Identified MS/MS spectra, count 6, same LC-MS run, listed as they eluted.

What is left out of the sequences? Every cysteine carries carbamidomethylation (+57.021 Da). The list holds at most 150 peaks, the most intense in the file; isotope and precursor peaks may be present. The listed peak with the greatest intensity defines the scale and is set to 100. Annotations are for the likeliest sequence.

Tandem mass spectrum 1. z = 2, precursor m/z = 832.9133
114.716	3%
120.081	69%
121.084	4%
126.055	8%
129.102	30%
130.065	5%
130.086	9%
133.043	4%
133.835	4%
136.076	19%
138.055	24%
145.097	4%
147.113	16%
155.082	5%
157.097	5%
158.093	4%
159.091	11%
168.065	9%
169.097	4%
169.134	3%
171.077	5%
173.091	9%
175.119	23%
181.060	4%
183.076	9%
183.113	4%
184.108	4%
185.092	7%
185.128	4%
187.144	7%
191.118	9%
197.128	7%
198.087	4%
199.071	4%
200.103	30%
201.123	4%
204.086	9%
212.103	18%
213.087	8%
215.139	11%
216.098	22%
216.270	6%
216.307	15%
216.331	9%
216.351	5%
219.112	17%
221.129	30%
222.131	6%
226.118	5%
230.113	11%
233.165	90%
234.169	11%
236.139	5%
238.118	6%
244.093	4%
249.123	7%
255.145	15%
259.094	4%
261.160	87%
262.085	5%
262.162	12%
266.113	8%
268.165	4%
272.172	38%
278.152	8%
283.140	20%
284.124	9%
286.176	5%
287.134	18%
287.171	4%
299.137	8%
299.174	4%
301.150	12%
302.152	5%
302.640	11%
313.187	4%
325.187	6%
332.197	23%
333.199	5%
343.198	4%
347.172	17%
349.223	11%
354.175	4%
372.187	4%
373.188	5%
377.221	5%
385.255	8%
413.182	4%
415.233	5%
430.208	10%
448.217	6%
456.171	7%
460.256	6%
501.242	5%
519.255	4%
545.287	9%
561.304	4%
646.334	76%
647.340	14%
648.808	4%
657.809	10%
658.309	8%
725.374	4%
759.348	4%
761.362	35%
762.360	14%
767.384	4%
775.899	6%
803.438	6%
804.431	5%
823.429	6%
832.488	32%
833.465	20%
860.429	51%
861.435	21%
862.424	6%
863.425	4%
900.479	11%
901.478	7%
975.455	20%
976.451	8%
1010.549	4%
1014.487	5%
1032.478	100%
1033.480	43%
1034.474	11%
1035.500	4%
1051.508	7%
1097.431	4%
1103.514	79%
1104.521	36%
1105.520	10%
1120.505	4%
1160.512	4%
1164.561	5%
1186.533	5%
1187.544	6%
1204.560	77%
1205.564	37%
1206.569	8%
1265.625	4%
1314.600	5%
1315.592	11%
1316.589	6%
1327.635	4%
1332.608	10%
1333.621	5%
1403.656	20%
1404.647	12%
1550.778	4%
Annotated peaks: 175.119 [y1], 272.172 [y2], 385.255 [y3], 545.287 [y4], 646.334 [y5], 761.362 [y6], 860.429 [y7], 975.455 [y8], 1032.478 [y9], 1103.514 [y10], 1204.560 [y11], 1403.656 [y13], 261.160 [b2], 332.197 [b3], 460.256 [b4], 561.304 [b5], 158.093 [y1-NH3], 255.145 [y2-NH3], 1187.544 [y11-NH3], 1314.600 [y12-H2O], 1315.592 [y12-NH3], 657.809 [y12-H2O(2+)], 233.165 [a2], 145.097 [TA-CO internal], 155.082 [TA-H2O internal], 173.091 [TA internal], 191.118 [FA-CO internal], 200.103 [AQ internal], 212.103 [QT-H2O internal], 219.112 [FA internal], 230.113 [QT internal], 244.093 [AGD internal], 262.085 [TC internal], 283.140 [AQT-H2O internal], 301.150 [AQT internal], 347.172 [FAQ internal], 372.187 [AQTA internal], 448.217 [FAQT internal], 120.081 [immonium F], 133.043 [immonium C(cam)], 121.084 [immonium F+i], 234.169 [a2+i], 262.162 [b2+i], 302.152 [AQT internal+i], 333.199 [b3+i], 647.340 [y5+i], 658.309 [y12-H2O(2+)+i], 762.360 [y6+i], 861.435 [y7+i], 976.451 [y8+i], 1033.480 [y9+i], 1034.474 [y9+2i], 1104.521 [y10+i], 1105.520 [y10+2i], 1205.564 [y11+i], 1206.569 [y11+2i], 1316.589 [y12-NH3+i]
Rank 1: IFAQTAGDVDTCLPR isolated at M+1
Confidence: 99%
Alternative assignments: none in contention
Elemental formula: C71H114N20O24S

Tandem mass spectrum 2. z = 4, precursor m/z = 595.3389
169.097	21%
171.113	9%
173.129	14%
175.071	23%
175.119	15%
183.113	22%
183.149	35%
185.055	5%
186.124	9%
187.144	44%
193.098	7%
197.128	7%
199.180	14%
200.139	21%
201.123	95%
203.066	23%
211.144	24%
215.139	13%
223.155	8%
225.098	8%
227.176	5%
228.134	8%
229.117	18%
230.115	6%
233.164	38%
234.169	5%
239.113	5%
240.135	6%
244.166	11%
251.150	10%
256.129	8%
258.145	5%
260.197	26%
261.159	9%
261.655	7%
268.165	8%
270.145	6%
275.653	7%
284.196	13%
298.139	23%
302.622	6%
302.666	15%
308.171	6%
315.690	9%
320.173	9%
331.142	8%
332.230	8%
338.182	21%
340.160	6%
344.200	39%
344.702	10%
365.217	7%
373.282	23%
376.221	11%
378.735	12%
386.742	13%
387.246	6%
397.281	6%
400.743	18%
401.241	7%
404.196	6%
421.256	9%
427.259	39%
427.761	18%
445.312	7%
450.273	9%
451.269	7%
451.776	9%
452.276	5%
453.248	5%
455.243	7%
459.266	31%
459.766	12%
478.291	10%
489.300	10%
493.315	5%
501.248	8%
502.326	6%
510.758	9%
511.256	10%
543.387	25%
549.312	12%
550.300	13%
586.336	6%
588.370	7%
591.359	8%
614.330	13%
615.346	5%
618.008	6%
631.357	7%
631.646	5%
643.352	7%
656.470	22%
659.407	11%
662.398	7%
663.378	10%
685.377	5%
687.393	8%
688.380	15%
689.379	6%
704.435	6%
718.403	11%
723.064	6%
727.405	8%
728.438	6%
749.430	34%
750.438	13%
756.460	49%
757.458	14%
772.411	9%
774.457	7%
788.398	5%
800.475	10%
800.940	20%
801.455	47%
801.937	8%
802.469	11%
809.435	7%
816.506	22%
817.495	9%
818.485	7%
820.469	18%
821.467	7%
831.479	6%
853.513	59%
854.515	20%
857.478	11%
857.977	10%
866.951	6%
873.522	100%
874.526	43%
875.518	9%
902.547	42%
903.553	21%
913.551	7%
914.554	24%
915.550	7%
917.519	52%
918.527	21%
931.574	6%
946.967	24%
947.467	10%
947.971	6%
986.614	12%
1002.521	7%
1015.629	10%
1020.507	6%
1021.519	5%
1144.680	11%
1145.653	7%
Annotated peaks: 260.197 [y2], 373.282 [y3], 187.144 [y3(2+)], 502.326 [y4], 902.547 [y7], 451.776 [y7(2+)], 1015.629 [y8], 1144.680 [y9], 800.940 [y14(2+)], 857.478 [y15(2+)], 211.144 [b2], 663.378 [b6], 1002.521 [b18(2+)], 183.149 [a2], 452.276 [y7(2+)+i], 857.977 [y15(2+)+i], 903.553 [y7+i]
Rank 1: LPLTTHIGGDQVELPFREIIK isolated at M+2
Confidence: 90%
Alternative assignments: none in contention
Elemental formula: C109H178N28O31

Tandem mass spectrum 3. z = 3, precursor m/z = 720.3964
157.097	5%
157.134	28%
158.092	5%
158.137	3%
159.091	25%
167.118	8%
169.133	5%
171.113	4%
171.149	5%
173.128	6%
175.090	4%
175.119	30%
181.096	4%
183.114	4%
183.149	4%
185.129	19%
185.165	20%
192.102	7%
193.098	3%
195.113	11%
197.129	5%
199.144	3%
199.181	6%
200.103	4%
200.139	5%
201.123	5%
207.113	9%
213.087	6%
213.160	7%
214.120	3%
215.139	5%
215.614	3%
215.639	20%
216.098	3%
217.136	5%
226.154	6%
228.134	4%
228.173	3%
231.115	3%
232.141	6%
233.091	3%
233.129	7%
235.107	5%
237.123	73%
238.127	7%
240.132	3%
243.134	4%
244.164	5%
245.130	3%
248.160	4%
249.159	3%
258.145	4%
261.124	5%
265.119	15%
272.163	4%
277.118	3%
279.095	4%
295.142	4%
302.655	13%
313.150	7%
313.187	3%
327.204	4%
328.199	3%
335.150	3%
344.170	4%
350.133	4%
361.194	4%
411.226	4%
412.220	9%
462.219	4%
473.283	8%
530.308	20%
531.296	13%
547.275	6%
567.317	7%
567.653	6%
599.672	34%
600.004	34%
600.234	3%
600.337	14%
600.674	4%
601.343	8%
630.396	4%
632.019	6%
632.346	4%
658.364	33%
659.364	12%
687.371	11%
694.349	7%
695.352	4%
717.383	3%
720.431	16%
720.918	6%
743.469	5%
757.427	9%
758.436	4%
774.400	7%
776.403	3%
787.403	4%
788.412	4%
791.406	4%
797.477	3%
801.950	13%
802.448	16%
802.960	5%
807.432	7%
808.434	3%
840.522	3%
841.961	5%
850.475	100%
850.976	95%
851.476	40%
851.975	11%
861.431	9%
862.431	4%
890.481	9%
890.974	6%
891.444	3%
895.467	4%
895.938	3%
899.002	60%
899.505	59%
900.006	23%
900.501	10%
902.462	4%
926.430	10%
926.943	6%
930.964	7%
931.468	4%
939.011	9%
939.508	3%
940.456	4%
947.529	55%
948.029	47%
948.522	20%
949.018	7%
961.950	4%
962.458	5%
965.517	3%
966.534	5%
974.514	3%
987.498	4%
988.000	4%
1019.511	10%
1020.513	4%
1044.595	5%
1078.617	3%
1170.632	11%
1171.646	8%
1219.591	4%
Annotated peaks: 175.119 [y1], 361.194 [y2], 547.275 [y3], 717.383 [y5], 774.400 [y6], 861.431 [y7], 974.514 [y8], 1170.632 [y10], 801.950 [y13(2+)], 850.475 [y14(2+)], 899.002 [y15(2+)], 599.672 [y15(3+)], 947.529 [y16(2+)], 632.019 [y16(3+)], 265.119 [b2], 158.092 [y1-NH3], 344.170 [y2-NH3], 841.961 [y14-NH3(2+)], 939.011 [y16-NH3(2+)], 890.481 [b16-H2O(2+)], 237.123 [a2], 167.118 [PP-CO internal], 169.133 [PV-CO internal], 171.113 [GL internal], 173.128 [LS-CO internal], 183.114 [LS-H2O internal], 185.165 [VL-CO internal], 195.113 [PP internal], 197.129 [PV internal], 201.123 [LS internal], 213.160 [VL internal], 228.134 [GGL internal], 233.129 [YP-CO internal], 240.132 [LSG-H2O internal], 258.145 [LSG internal], 261.124 [YP internal], 530.308 [PYIR internal], 159.091 [immonium W], 238.127 [a2+i], 600.004 [y15(3+)+i], 600.337 [y15(3+)+2i], 600.674 [y15(3+)+3i], 802.448 [y13(2+)+i], 850.976 [y14(2+)+i], 851.476 [y14(2+)+2i], 851.975 [y14(2+)+3i], 862.431 [y7+i], 899.505 [y15(2+)+i], 900.006 [y15(2+)+2i], 900.501 [y15(2+)+3i], 939.508 [y16-NH3(2+)+i], 948.029 [y16(2+)+i]
Rank 1: TYPPPYIRPVLSGGLWWR isolated at M+1
Confidence: 90%
Alternative assignments: none in contention
Elemental formula: C106H152N26O23

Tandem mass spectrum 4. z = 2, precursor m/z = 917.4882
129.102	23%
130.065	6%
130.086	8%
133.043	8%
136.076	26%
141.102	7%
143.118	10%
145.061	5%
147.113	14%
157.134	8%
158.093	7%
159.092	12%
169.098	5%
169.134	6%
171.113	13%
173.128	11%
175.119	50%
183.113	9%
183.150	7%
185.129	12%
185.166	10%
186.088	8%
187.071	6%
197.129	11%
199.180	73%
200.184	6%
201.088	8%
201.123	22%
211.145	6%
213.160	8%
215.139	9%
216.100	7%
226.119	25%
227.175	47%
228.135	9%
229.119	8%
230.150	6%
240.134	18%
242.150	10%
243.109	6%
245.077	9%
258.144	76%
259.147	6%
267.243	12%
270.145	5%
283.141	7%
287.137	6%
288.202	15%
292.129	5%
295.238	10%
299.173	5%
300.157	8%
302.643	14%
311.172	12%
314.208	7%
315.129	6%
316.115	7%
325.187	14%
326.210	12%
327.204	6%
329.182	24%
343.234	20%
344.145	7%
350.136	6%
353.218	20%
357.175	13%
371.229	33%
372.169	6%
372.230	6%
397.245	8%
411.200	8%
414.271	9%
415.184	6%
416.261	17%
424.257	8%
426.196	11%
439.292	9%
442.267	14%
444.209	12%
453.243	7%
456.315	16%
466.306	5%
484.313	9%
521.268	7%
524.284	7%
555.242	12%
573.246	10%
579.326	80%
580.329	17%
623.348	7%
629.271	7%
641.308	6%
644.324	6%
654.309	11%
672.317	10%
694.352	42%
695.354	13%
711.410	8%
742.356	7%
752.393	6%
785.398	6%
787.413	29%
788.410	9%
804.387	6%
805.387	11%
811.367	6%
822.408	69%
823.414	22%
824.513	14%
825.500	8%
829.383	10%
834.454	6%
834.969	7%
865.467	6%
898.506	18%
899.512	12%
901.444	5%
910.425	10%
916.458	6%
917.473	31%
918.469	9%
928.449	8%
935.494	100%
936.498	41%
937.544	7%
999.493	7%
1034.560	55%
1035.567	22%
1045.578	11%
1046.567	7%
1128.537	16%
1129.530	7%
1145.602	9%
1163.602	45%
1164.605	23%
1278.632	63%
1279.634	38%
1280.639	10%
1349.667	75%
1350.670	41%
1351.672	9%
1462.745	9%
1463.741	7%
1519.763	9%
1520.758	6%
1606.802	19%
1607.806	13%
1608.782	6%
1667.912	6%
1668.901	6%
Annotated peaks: 175.119 [y1], 288.202 [y2], 416.261 [y3], 579.326 [y4], 694.352 [y5], 822.408 [y6], 935.494 [y7], 1034.560 [y8], 1163.602 [y9], 1278.632 [y10], 1349.667 [y11], 1462.745 [y12], 1519.763 [y13], 1606.802 [y14], 227.175 [b2], 314.208 [b3], 371.229 [b4], 484.313 [b5], 158.093 [y1-NH3], 805.387 [y6-NH3], 1145.602 [y9-H2O], 353.218 [b4-H2O], 466.306 [b5-H2O], 199.180 [a2], 343.234 [a4], 456.315 [a5], 143.118 [GL-CO internal], 145.061 [SG internal], 157.134 [LA-CO internal], 171.113 [GL internal], 173.128 [LS-CO internal], 183.113 [LS-H2O internal], 185.129 [LA internal], 185.166 [VL-CO internal], 187.071 [AD internal], 201.123 [LS internal], 213.160 [VL internal], 229.119 [EV internal], 240.134 [LSG-H2O internal], 242.150 [LQ internal], 245.077 [DE internal], 258.144 [LSG internal], 292.129 [YQ internal], 300.157 [LAD internal], 316.115 [ADE internal], 329.182 [SGLA internal], 344.145 [DEV internal], 357.175 [LQD internal], 415.184 [ADEV internal], 136.076 [immonium Y], 200.184 [a2+i], 259.147 [LSG internal+i], 372.230 [b4+i], 580.329 [y4+i], 695.354 [y5+i], 823.414 [y6+i], 936.498 [y7+i], 1035.567 [y8+i], 1164.605 [y9+i], 1279.634 [y10+i], 1280.639 [y10+2i], 1350.670 [y11+i], 1351.672 [y11+2i], 1463.741 [y12+i], 1520.758 [y13+i], 1607.806 [y14+i]
Rank 1: LLSGLADEVLQDYQIR isolated at M+1
Confidence: 99%
Alternative assignments: none in contention
Elemental formula: C81H133N21O27

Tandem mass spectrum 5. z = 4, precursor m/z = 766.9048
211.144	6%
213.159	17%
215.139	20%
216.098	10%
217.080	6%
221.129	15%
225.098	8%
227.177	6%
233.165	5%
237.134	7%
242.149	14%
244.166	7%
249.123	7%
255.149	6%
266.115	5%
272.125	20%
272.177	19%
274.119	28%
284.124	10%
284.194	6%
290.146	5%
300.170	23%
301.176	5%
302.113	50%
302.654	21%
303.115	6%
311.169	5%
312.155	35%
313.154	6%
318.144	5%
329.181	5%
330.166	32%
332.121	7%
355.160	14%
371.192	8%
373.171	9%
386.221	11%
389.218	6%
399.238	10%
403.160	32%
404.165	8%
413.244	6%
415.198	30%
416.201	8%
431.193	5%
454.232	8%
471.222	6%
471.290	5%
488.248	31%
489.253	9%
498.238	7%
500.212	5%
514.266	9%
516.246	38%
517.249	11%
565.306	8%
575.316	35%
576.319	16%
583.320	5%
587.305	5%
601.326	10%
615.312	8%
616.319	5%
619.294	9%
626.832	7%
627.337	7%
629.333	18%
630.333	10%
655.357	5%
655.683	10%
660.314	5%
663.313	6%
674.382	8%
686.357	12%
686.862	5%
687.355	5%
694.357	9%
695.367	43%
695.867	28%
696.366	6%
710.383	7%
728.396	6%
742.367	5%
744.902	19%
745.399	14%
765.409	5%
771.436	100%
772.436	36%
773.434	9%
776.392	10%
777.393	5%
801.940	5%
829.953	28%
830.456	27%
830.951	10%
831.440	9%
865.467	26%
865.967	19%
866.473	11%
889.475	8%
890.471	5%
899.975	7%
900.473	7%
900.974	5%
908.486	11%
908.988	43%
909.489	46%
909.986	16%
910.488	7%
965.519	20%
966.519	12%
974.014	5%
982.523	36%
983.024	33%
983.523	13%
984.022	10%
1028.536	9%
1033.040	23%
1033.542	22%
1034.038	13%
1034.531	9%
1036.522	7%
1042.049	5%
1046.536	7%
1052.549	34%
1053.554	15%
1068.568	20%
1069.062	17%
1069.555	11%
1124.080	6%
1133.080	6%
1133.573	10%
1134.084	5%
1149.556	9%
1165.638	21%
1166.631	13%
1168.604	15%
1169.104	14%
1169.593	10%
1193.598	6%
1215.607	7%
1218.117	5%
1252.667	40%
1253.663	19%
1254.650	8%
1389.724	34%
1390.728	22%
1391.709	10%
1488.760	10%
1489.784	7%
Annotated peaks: 290.146 [y2], 389.218 [y3], 575.316 [y5], 674.382 [y6], 771.436 [y7], 386.221 [y7(2+)], 908.486 [y8], 965.519 [y9], 1052.549 [y10], 1165.638 [y11], 583.320 [y11(2+)], 1252.667 [y12], 626.832 [y12(2+)], 1389.724 [y13], 695.367 [y13(2+)], 744.902 [y14(2+)], 829.953 [y16(2+)], 865.467 [y17(2+)], 908.988 [y18(2+)], 982.523 [y19(2+)], 655.357 [y19(3+)], 1033.040 [y20(2+)], 1068.568 [y21(2+)], 1133.080 [y22(2+)], 1168.604 [y23(2+)], 215.139 [b2], 330.166 [b3], 516.246 [b4], 629.333 [b5], 728.396 [b6], 329.181 [y6-NH3(2+)], 686.357 [y13-H2O(2+)], 899.975 [y18-H2O(2+)], 1124.080 [y22-H2O(2+)], 312.155 [b3-H2O], 498.238 [b4-H2O], 710.383 [b6-H2O], 488.248 [a4], 213.159 [LV internal], 216.098 [SAG internal], 217.080 [TD internal], 221.129 [TF-CO internal], 225.098 [HS internal], 237.134 [VH internal], 242.149 [AGL internal], 249.123 [TF internal], 272.125 [AEA internal], 272.177 [WL-CO internal], 274.119 [DW-CO internal], 284.194 [LVA internal], 300.170 [WL internal], 302.113 [DW internal], 371.192 [VAEA internal], 373.171 [AEAT internal], 399.238 [WLV internal], 403.160 [TDW internal], 415.198 [DWL internal], 514.266 [DWLV internal], 301.176 [WL internal+i], 303.115 [DW internal+i], 404.165 [TDW internal+i], 416.201 [DWL internal+i], 489.253 [a4+i], 517.249 [b4+i], 576.319 [y5+i], 627.337 [y12(2+)+i], 630.333 [b5+i], 686.862 [y13-H2O(2+)+i], 695.867 [y13(2+)+i], 696.366 [y13(2+)+2i], 745.399 [y14(2+)+i], 772.436 [y7+i], 773.434 [y7+2i], 830.456 [y16(2+)+i], 830.951 [y16(2+)+2i], 865.967 [y17(2+)+i], 866.473 [y17(2+)+2i], 900.473 [y18-H2O(2+)+i], 900.974 [y18-H2O(2+)+2i], 909.489 [y18(2+)+i], 909.986 [y18(2+)+2i], 910.488 [y18(2+)+3i], 966.519 [y9+i], 983.024 [y19(2+)+i], 983.523 [y19(2+)+2i], 984.022 [y19(2+)+3i], 1033.542 [y20(2+)+i], 1034.038 [y20(2+)+2i], 1034.531 [y20(2+)+3i], 1053.554 [y10+i], 1069.062 [y21(2+)+i], 1069.555 [y21(2+)+2i], 1133.573 [y22(2+)+i], 1134.084 [y22(2+)+2i], 1169.104 [y23(2+)+i], 1253.663 [y12+i], 1390.728 [y13+i]
Rank 1: LTDWLVAEATFSAGLVHSLSGHPVSVVDR isolated at M+1
Confidence: 99%
Alternative assignments: none in contention
Elemental formula: C138H215N37O42

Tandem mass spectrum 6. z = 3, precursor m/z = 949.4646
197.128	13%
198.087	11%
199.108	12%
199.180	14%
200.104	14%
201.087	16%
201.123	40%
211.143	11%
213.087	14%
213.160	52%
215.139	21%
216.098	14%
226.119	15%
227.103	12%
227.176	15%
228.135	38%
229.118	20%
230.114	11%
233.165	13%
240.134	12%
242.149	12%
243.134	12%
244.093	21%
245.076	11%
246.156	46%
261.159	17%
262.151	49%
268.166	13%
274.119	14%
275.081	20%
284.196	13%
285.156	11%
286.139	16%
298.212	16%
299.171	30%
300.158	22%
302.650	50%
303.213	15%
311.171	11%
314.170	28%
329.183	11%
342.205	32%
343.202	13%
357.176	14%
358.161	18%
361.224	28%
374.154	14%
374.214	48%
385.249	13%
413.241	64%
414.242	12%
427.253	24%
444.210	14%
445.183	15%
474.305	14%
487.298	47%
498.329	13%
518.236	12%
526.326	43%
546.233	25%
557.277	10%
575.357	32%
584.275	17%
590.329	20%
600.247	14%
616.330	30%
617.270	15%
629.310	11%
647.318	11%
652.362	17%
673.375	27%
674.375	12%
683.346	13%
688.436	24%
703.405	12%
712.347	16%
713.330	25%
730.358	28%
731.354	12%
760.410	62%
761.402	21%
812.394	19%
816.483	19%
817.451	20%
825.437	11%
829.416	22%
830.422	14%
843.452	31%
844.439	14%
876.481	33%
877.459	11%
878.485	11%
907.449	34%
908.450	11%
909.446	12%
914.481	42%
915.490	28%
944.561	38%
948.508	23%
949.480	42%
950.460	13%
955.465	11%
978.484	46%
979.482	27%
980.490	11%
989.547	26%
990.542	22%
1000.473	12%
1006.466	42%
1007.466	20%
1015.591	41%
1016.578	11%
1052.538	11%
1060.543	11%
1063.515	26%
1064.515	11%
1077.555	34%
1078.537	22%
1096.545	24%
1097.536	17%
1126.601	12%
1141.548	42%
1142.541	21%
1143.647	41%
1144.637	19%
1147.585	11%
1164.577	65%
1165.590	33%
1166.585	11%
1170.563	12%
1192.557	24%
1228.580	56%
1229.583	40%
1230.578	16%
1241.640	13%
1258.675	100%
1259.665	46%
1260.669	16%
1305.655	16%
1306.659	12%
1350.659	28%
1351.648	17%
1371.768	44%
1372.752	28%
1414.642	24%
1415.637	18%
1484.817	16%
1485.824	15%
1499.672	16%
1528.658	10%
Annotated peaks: 246.156 [y2], 374.214 [y3], 487.298 [y4], 673.375 [y5], 760.410 [y6], 907.449 [y7], 978.484 [y8], 1141.548 [y9], 1228.580 [y10], 1414.642 [y11], 546.233 [b5], 617.270 [b6], 730.358 [b7], 829.416 [b8], 843.452 [y7-CH4SO], 914.481 [y8-CH4SO], 1164.577 [y10-CH4SO], 1350.659 [y11-CH4SO], 600.247 [b6-NH3], 712.347 [b7-H2O], 713.330 [b7-NH3], 812.394 [b8-NH3], 518.236 [a5], 198.087 [TGG-H2O internal], 216.098 [TGG internal], 284.196 [VAL internal], 285.156 [NVA internal], 286.139 [VGE internal], 445.183 [ACNV internal], 674.375 [y5+i], 830.422 [b8+i], 908.450 [y7+i], 909.446 [y7+2i], 915.490 [y8-CH4SO+i], 979.482 [y8+i], 980.490 [y8+2i], 1165.590 [y10-CH4SO+i], 1166.585 [y10-CH4SO+2i], 1229.583 [y10+i], 1230.578 [y10+2i], 1415.637 [y11+i]
Rank 1: TACNVALVGETGGSLWSYAM(ox)SWLQAR isolated at M+2
Confidence: 90%
Alternative assignments: none in contention
Elemental formula: C124H190N34O39S2

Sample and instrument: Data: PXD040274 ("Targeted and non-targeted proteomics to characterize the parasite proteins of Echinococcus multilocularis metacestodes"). The sample is from Echinococcus multilocularis. Sample details: material: metacestode vesicle tissue; method: nanoLC C18, Q Exactive, data-dependent label-free. The peptides result from digestion with trypsin. Tandem mass spectra were obtained by HCD.